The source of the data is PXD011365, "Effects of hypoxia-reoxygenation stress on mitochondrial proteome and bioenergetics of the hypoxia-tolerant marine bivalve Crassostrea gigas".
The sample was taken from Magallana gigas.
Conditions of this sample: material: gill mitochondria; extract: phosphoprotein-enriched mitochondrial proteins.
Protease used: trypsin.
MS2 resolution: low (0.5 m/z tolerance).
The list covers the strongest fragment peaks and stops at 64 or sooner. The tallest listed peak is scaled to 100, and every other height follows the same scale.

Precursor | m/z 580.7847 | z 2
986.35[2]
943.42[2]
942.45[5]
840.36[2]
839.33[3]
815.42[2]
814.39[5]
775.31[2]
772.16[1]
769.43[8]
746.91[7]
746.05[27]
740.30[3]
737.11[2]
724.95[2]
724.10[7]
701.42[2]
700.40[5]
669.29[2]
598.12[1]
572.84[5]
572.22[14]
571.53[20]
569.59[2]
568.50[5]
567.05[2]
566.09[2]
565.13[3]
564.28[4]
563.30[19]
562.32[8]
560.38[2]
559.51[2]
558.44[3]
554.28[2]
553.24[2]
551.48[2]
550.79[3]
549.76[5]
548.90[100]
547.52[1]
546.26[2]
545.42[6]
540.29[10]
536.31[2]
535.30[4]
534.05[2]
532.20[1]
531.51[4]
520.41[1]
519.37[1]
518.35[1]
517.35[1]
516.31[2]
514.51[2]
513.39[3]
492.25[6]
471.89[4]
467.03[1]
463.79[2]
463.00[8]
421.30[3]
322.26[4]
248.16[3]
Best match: AM(+15.99)QNHAAVFR (firm)
Modifications: oxidation on M2
Theoretical neutral mass: 1159.5557 Da
Precursor mass error: -0.7 ppm
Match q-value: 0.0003
Neutral mass: 1159.555 Da
Matched peaks:
571.53  p-18^2
563.30  y5
492.25  y4
942.45  y8
700.40  y6
814.39  y7
471.89  y8^2
322.26  y2
564.28  y5 13C
839.33  b8
421.30  y3
740.30  b7
669.29  b6
943.42  y8 13C
815.42  y7 13C
701.42  y6 13C
840.36  b8 13C